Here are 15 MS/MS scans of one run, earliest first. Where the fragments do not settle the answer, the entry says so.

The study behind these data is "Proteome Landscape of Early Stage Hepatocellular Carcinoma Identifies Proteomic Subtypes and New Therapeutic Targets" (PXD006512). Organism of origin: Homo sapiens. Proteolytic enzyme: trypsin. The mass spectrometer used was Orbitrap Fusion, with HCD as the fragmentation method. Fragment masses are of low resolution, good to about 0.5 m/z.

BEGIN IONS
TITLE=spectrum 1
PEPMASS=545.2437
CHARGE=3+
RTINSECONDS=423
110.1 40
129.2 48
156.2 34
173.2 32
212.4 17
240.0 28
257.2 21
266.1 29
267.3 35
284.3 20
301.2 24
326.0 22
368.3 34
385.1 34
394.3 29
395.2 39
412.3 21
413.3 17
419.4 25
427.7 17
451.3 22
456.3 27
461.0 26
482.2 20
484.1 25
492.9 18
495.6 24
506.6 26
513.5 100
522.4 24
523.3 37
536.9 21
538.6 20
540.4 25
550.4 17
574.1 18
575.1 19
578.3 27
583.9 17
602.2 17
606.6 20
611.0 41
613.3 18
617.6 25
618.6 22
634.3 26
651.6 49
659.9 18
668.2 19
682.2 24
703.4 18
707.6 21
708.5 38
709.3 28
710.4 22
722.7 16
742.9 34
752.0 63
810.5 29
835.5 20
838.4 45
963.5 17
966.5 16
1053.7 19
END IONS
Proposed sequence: MPSHQGAEQQQQQH, 99%
Intensity explained: 24% | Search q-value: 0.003
Matched peaks: 110.1 is imm. H, 156.2 is y1, 266.1 is y2-H2O, 284.3 is y2, 394.3 is y3-H2O, 412.3 is y3, 484.1 is b9++, 540.4 is y4, 659.9 is y11++, 668.2 is y5, 703.4 is y12++, 752.0 is y13++, 838.4 is b8, 966.5 is b9, 1053.7 is y9

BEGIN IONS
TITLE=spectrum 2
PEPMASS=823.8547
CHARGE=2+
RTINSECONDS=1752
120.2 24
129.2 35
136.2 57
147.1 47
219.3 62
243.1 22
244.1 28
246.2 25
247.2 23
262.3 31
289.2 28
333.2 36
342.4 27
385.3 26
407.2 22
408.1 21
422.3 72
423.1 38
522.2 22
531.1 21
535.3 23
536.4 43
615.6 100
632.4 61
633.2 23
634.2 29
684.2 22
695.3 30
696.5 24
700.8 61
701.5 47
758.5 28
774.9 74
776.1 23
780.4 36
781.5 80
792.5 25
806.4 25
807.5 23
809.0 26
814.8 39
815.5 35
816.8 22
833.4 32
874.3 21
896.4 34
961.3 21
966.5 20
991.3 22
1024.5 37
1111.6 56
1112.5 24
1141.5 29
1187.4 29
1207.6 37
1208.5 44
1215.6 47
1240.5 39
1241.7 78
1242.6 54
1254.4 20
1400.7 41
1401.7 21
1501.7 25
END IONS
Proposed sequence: VFC(cam)ESGASPEEVADK plus a sodium ion in place of a proton (+21.982 Da), site not determined, 90%
Matched peaks: 120.2 is imm. F, 129.2 is y1-H2O, 147.1 is y1, 219.3 is a2, 244.1 is y2-H2O, 262.3 is y2, 333.2 is y3, 407.2 is b3, 536.4 is b4, 695.3 is y6-NH3, 700.8 is y13++, 792.5 is y7-NH3, 814.8 is precursor-H2O++, 896.4 is y8, 1024.5 is y10, 1111.6 is y11, 1112.5 is y11 isotope, 1215.6 is b11, 1240.5 is y12, 1400.7 is y13, 1401.7 is y13 isotope

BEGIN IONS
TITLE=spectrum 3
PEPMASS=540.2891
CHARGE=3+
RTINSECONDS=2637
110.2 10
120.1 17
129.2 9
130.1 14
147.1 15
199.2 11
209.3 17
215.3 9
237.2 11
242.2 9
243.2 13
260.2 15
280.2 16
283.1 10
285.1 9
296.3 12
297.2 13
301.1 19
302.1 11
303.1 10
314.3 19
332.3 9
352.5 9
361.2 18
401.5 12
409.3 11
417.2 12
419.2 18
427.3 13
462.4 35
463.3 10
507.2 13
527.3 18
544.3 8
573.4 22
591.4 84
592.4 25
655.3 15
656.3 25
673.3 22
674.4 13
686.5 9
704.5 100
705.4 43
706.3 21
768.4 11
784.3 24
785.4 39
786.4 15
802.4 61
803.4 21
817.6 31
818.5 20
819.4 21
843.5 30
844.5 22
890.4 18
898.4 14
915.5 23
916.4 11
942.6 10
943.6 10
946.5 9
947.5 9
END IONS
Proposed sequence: QK(cam)TEEELLETTLK, 70%
Matched peaks: 129.2 is y1-H2O, 130.1 is y1-NH3, 147.1 is y1, 242.2 is y2-H2O, 243.2 is y2-NH3, 260.2 is y2, 296.3 is b2-H2O or y5++, 297.2 is b2-NH3, 314.3 is b2, 361.2 is y3, 409.3 is y7++, 462.4 is y4, 463.3 is y4 isotope, 527.3 is b4-NH3, 544.3 is b4, 573.4 is y5-H2O, 591.4 is y5, 592.4 is y5 isotope, 655.3 is b5-H2O, 656.3 is b5-NH3, 673.3 is b5, 704.5 is y6, 705.4 is y6 isotope, 784.3 is b6-H2O, 802.4 is b6, 803.4 is b6 isotope, 817.6 is y7, 818.5 is y7 isotope, 915.5 is b7, 916.4 is b7 isotope, 946.5 is y8

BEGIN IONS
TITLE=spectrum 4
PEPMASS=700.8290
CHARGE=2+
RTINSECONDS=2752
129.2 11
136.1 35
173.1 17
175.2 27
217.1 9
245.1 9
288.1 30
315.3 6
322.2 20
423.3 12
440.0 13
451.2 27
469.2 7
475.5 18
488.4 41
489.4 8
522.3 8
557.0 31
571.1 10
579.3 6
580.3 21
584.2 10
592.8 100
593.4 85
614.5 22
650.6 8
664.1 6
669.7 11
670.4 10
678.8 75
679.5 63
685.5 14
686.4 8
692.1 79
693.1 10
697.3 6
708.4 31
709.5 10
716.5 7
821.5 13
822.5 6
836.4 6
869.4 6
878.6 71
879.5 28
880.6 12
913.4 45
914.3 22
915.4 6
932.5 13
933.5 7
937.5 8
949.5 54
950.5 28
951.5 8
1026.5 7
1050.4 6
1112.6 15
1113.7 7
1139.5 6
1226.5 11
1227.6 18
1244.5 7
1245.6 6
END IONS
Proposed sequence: TDTESELDLISR with a sodium ion in place of a proton (+21.982 Da); the site is not settled, 90%
Matched peaks: 175.2 is y1, 217.1 is b2, 245.1 is y2-NH3, 423.3 is y7++, 451.2 is b4-H2O, 469.2 is b4, 488.4 is y4, 489.4 is y4 isotope, 592.8 is y10++, 650.6 is y11++, 692.1 is precursor-H2O++, 716.5 is y6, 913.4 is b8, 914.3 is b8 isotope, 932.5 is y8, 933.5 is y8 isotope, 1026.5 is b9, 1139.5 is b10, 1226.5 is b11

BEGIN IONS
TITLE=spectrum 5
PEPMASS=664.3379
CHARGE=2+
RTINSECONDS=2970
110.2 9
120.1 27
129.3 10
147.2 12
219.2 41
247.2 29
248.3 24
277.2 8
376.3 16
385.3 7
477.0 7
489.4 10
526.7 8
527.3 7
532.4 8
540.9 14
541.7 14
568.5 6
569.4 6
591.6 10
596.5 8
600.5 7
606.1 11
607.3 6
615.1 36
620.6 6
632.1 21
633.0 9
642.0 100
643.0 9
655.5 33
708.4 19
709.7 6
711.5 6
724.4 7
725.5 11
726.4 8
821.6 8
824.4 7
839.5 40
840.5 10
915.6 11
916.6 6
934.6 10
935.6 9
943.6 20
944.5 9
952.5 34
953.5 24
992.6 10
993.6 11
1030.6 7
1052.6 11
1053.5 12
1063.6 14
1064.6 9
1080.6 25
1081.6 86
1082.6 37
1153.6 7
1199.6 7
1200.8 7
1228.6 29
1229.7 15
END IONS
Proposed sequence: unidentified

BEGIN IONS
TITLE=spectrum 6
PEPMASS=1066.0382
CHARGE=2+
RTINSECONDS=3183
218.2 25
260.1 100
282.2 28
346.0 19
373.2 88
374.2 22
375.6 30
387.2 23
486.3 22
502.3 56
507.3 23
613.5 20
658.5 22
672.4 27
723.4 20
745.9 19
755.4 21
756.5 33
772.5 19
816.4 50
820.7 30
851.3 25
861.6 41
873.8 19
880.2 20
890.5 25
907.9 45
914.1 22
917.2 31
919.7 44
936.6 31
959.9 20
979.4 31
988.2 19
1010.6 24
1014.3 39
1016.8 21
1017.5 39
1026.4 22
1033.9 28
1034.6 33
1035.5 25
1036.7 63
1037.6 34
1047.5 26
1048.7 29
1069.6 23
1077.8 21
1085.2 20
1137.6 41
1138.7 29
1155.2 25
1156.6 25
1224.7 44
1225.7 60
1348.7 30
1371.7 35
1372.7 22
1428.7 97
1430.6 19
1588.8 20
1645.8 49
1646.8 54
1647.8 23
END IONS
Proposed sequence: VC(cam)LIGC(cam)GFSTGYGSAVK(cam)VAK, 65%
Matched peaks: 218.2 is y2, 260.1 is b2, 373.2 is b3, 374.2 is b3 isotope, 486.3 is b4, 502.3 is y4, 672.4 is y6, 816.4 is y8, 880.2 is y17++, 907.9 is b17++, 936.6 is y18++, 979.4 is y9, 1016.8 is y19++, 1036.7 is y10, 1037.6 is y10 isotope, 1137.6 is y11, 1138.7 is y11 isotope, 1224.7 is y12, 1371.7 is y13, 1428.7 is y14, 1588.8 is y15, 1645.8 is y16, 1646.8 is y16 isotope

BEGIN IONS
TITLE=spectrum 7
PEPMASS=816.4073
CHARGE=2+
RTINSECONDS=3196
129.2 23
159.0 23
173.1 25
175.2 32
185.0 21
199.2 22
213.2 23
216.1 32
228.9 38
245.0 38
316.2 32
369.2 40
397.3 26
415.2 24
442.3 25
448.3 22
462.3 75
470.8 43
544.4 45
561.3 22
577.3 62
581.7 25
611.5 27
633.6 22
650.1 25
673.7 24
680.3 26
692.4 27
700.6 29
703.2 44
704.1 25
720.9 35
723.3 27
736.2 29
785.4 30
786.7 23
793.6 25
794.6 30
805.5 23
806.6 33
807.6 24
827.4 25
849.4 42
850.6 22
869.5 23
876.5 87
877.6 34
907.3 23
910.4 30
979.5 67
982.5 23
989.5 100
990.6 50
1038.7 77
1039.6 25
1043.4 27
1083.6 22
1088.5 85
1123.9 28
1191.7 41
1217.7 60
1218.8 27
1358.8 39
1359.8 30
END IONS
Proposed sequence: EDAVEVLAIDN(deam)TSVR, 98%
Intensity explained: 41% | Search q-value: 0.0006
Matched peaks: 175.2 is y1, 245.0 is b2, 316.2 is b3, 397.3 is b4-H2O, 415.2 is b4, 462.3 is y4, 544.4 is b5, 577.3 is y5, 692.4 is y6, 805.5 is y7, 827.4 is b8, 876.5 is y8, 877.6 is y8 isotope, 989.5 is y9, 990.6 is y9 isotope, 1088.5 is y10, 1217.7 is y11, 1218.8 is y11 isotope, 1358.8 is b13, 1359.8 is b13 isotope

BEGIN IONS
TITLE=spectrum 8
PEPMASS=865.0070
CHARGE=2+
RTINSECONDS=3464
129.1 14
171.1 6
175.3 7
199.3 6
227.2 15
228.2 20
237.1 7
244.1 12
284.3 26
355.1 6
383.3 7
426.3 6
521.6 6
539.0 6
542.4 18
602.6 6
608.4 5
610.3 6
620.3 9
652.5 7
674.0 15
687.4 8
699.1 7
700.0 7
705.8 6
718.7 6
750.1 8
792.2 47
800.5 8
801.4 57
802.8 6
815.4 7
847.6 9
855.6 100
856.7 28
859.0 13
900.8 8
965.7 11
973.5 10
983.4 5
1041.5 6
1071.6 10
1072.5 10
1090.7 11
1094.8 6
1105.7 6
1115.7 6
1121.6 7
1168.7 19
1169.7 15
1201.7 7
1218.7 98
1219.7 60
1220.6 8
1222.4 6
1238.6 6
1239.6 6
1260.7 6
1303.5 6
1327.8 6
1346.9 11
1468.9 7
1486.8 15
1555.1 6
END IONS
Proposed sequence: VAIVKPGVPMEIVLNK, carrying a sodium ion in place of a proton (+21.982 Da) at an undetermined site, 90%
Matched peaks: 129.1 is y1-H2O, 171.1 is b2, 244.1 is y2-NH3, 284.3 is b3, 383.3 is b4, 608.4 is b6, 674.0 is y12++, 792.2 is b15++, 815.4 is y15++, 855.6 is precursor-H2O++, 965.7 is y8, 1115.7 is a11, 1121.6 is y10, 1201.7 is y11-NH3, 1218.7 is y11, 1219.7 is y11 isotope, 1238.6 is b12-H2O, 1239.6 is b12-NH3, 1327.8 is a13, 1346.9 is y12, 1468.9 is b14, 1555.1 is a15

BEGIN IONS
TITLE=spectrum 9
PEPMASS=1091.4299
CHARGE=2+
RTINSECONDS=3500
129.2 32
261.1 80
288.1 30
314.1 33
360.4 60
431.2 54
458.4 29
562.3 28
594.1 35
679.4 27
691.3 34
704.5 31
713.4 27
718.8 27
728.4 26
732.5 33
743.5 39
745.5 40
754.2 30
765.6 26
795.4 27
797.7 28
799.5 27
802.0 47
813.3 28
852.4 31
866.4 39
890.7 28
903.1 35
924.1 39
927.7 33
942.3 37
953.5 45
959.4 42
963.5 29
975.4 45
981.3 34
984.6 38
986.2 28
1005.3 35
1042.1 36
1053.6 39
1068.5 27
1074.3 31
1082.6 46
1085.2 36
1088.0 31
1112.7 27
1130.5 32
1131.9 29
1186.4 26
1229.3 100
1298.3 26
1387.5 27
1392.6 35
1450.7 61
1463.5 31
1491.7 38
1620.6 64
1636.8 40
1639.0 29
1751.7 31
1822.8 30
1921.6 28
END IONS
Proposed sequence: GDDEEGEC(cam)SIDYVEMAVNK with a sodium ion in place of a proton (+21.982 Da); the site is not settled, 90%
Matched peaks: 129.2 is y1-H2O, 261.1 is y2, 288.1 is b3, 360.4 is y3, 431.2 is y4, 562.3 is y5, 691.3 is y6, 732.5 is b7, 953.5 is y8, 1005.3 is y17++, 1082.6 is precursor-H2O++, 1229.3 is b11, 1392.6 is b12, 1450.7 is y12, 1491.7 is b13, 1620.6 is b14, 1636.8 is y14, 1751.7 is b15, 1822.8 is b16, 1921.6 is b17

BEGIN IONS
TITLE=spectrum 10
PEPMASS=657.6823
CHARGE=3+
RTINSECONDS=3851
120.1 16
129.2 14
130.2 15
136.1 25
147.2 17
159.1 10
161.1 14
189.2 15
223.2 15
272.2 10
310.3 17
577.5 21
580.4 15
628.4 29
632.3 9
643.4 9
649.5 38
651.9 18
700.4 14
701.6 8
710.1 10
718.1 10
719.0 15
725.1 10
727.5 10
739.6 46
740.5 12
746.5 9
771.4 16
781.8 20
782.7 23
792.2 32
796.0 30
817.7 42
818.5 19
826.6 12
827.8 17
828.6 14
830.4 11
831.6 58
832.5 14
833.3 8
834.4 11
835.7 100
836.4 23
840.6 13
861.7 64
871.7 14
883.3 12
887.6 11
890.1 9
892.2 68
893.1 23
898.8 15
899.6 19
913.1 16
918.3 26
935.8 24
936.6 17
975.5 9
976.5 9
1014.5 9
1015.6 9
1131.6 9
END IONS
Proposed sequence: TSLSFLNRPDLPNLAYK, carrying a sodium ion in place of a proton (+21.982 Da) at an undetermined site, 90%
Matched peaks: 120.1 is imm. F, 130.2 is y1-NH3, 136.1 is imm. Y, 147.2 is y1, 161.1 is a2, 189.2 is b2, 310.3 is y2, 577.5 is b10++, 649.5 is b6, 651.9 is precursor-H2O+++, 739.6 is b13++, 746.5 is b7-NH3, 792.2 is y13++, 796.0 is b14++, 831.6 is b15++, 835.7 is y14++, 892.2 is y15++, 913.1 is b16++, 935.8 is y16++

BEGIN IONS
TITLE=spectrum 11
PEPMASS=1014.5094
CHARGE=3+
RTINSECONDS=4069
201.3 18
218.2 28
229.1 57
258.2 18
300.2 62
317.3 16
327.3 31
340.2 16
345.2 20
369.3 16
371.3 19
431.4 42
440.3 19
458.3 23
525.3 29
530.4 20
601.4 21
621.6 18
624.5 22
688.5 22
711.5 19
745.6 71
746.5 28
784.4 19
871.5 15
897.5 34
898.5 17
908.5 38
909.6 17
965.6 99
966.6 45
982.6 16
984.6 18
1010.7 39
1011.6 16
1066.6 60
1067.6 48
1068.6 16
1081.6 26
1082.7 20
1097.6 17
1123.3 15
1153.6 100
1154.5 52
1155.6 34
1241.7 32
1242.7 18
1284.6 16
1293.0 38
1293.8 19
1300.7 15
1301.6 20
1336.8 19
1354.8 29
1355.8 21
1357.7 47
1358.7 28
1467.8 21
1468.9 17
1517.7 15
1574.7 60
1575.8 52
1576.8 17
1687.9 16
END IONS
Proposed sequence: IDAASPLEK(cam)VC(cam)LIGC(cam)GFSTGYGSAVNVAK, 70%
Matched peaks: 201.3 is a2 or y2-NH3, 218.2 is y2, 229.1 is b2, 300.2 is b3, 317.3 is y3, 371.3 is b4, 431.4 is y4, 440.3 is b5-H2O, 458.3 is b5, 530.4 is y5, 601.4 is y6, 621.6 is b11++, 688.5 is y7, 745.6 is y8, 746.5 is y8 isotope, 871.5 is b16++, 908.5 is y9, 909.6 is y9 isotope, 965.6 is y10, 966.6 is y10 isotope, 982.6 is b9, 1066.6 is y11, 1081.6 is b10, 1082.7 is b10 isotope, 1123.3 is y21++, 1153.6 is y12, 1154.5 is y12 isotope, 1241.7 is b11, 1242.7 is b11 isotope, 1293.0 is y24++, 1300.7 is y13, 1354.8 is b12, 1355.8 is b12 isotope, 1357.7 is y14, 1358.7 is y14 isotope, 1467.8 is b13, 1468.9 is b13 isotope, 1517.7 is y15, 1574.7 is y16, 1575.8 is y16 isotope, 1687.9 is y17

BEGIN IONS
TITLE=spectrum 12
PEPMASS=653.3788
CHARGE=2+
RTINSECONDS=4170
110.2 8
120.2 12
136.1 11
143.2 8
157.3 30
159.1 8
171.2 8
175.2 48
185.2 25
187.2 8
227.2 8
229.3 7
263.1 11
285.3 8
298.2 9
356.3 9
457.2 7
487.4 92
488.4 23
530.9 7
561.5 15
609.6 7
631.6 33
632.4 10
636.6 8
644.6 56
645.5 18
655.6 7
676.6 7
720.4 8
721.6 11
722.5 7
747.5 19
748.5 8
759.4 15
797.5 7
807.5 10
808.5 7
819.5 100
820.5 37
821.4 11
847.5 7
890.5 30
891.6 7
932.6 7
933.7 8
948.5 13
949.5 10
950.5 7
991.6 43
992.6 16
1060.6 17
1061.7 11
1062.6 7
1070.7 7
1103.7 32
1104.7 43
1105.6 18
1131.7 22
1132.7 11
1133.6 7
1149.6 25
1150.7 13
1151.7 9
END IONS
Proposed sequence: ALLTGLLDLQAR with a sodium ion in place of a proton (+21.982 Da); the site is not settled, 90%
Matched peaks: 157.3 is a2, 175.2 is y1, 185.2 is b2, 229.3 is y2-NH3, 298.2 is b3, 356.3 is y3-H2O, 487.4 is y4, 488.4 is y4 isotope, 561.5 is y10++, 644.6 is precursor-H2O++, 720.4 is y6-NH3, 819.5 is b8, 820.5 is b8 isotope, 890.5 is y8-NH3, 891.6 is y8-NH3 isotope, 932.6 is b9, 991.6 is y9-NH3, 992.6 is y9-NH3 isotope, 1060.6 is b10, 1061.7 is b10 isotope, 1104.7 is y10-NH3, 1105.6 is y10-NH3 isotope, 1131.7 is b11, 1132.7 is b11 isotope

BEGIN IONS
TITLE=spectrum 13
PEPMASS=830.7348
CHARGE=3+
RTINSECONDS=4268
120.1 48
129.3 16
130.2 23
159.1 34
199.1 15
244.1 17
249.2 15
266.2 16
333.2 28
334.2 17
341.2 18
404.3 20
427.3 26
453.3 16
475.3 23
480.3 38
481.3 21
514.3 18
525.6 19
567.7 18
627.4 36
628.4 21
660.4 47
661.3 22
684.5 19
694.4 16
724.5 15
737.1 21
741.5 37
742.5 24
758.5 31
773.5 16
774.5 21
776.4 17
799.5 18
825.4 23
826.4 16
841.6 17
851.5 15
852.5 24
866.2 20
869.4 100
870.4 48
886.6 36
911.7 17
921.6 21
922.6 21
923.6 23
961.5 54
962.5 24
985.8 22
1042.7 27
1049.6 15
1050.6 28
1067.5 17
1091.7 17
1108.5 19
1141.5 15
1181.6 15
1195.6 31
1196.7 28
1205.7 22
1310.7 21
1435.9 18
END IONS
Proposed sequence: HQDVFNQPTLN(deam)SFMGLGQAAWK, 95%
Intensity explained: 53%
Matched peaks: 120.1 is imm. F, 159.1 is imm. W, 249.2 is b2-NH3, 266.2 is b2, 333.2 is y2, 404.3 is y3, 475.3 is y4, 480.3 is b4, 627.4 is b5, 660.4 is y6, 661.3 is y6 isotope, 741.5 is b6, 773.5 is y7, 851.5 is b7-H2O, 852.5 is b7-NH3, 869.4 is b7, 870.4 is b7 isotope, 923.6 is y17-H2O++, 961.5 is y9, 962.5 is y9 isotope, 1049.6 is b9-H2O, 1050.6 is b9-NH3, 1067.5 is b9, 1108.5 is y10, 1195.6 is y11, 1196.7 is y11 isotope, 1310.7 is y12

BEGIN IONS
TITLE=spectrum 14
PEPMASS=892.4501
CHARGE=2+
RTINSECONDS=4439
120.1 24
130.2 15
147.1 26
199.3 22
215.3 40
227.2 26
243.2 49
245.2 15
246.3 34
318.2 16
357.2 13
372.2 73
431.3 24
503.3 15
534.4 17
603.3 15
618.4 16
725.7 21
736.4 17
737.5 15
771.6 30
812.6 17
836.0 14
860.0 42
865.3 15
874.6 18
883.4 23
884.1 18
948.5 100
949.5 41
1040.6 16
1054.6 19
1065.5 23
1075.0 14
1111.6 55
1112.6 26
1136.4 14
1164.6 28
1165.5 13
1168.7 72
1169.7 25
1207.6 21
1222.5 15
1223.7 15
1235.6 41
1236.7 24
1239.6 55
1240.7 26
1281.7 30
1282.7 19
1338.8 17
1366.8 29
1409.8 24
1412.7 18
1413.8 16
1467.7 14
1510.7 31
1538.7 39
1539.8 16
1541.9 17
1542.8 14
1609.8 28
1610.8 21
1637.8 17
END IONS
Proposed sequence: LEEMINELAVAMTAVK + a sodium ion in place of a proton (+21.982 Da) (site open), 90%
Matched peaks: 130.2 is y1-NH3, 147.1 is y1, 215.3 is a2, 243.2 is b2, 246.3 is y2, 372.2 is b3, 503.3 is b4, 603.3 is y6-NH3, 771.6 is y14++, 836.0 is y15++, 883.4 is precursor-H2O++, 1054.6 is y10, 1065.5 is b9, 1164.6 is b10, 1165.5 is b10 isotope, 1168.7 is y11, 1169.7 is y11 isotope, 1235.6 is b11, 1236.7 is b11 isotope, 1281.7 is y12, 1282.7 is y12 isotope, 1366.8 is b12, 1412.7 is y13, 1413.8 is y13 isotope, 1467.7 is b13, 1538.7 is b14, 1539.8 is b14 isotope, 1541.9 is y14, 1542.8 is y14 isotope, 1609.8 is a15, 1637.8 is b15

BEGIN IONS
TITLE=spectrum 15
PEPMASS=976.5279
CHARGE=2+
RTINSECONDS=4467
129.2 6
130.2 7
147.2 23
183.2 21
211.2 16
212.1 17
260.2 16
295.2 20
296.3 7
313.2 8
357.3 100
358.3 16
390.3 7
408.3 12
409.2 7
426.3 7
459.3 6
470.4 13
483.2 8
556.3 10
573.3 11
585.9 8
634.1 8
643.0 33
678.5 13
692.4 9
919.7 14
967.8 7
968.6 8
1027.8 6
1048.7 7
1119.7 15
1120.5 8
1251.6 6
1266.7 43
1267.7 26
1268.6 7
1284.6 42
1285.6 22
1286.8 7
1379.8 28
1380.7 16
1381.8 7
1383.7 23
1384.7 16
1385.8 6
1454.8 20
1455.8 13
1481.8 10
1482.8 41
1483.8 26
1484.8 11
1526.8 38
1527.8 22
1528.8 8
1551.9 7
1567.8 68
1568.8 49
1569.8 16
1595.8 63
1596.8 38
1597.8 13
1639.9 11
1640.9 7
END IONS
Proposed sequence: NPTLFIFAENDVVIPLK + a sodium ion in place of a proton (+21.982 Da) (site open), 90%
Matched peaks: 129.2 is y1-H2O, 130.2 is y1-NH3, 147.2 is y1, 212.1 is b2, 260.2 is y2, 295.2 is b3-H2O, 313.2 is b3, 357.3 is y3, 358.3 is y3 isotope, 408.3 is b4-H2O, 426.3 is b4, 470.4 is y4, 556.3 is b5-NH3, 573.3 is b5, 634.1 is y11++, 919.7 is y8 or y16++, 967.8 is precursor-H2O++, 1048.7 is y9, 1119.7 is y10, 1120.5 is y10 isotope, 1266.7 is y11, 1267.7 is y11 isotope, 1284.6 is b11, 1285.6 is b11 isotope, 1379.8 is y12, 1380.7 is y12 isotope, 1383.7 is b12, 1384.7 is b12 isotope, 1454.8 is a13, 1482.8 is b13, 1483.8 is b13 isotope, 1526.8 is y13, 1527.8 is y13 isotope, 1567.8 is a14, 1595.8 is b14, 1596.8 is b14 isotope, 1639.9 is y14, 1640.9 is y14 isotope